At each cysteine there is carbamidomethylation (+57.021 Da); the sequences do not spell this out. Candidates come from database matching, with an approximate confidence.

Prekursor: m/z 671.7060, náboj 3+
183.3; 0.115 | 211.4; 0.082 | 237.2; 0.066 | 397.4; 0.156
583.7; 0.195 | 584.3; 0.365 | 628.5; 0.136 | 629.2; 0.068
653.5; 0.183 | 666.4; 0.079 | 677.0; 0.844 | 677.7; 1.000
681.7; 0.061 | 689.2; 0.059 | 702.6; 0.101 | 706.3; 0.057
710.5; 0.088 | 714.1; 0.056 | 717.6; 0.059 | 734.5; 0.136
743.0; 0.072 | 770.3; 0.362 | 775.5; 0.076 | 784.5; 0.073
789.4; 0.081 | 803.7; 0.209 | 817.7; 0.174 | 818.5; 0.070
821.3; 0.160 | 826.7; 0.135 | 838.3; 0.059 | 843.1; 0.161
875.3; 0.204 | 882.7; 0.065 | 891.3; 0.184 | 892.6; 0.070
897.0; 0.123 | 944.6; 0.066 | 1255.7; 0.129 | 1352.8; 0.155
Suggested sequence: YTPLADPPDVELAKKVTR
ID confidence: strong
PTMs: none
Formula: C91H149N23O28
Precursor mass error: +1.0 ppm
Share of listed intensity explained: 41%
Bonds covered: 8 of 17
Protein: Nebulin isoform X1 (NEB, A0ABM5F1Q5)
Protein positions: 251-268
Organism: Pogona vitticeps
Neutral mass: 2012.096 Da
Residues whose order the peaks leave open: Y1-T2, P8-V10, E11-L12, A13-R18
Explained peaks:
y6 702.6
y8 944.6
y11 1255.7
y11²⁺ 628.5
y12 1352.8
y12²⁺ 677.0
y13²⁺ 734.5
y14²⁺ 770.3
y15²⁺ 826.7
y16²⁺ 875.3
y16³⁺ 583.7
y15-H2O²⁺ 817.7
a2 237.2

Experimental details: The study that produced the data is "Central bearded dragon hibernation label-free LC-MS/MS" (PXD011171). Sample origin: Pogona vitticeps. Protein cleavage by trypsin. MS used: Orbitrap Fusion Lumos. Fragments were measured at unit resolution, so match them within 0.5 m/z.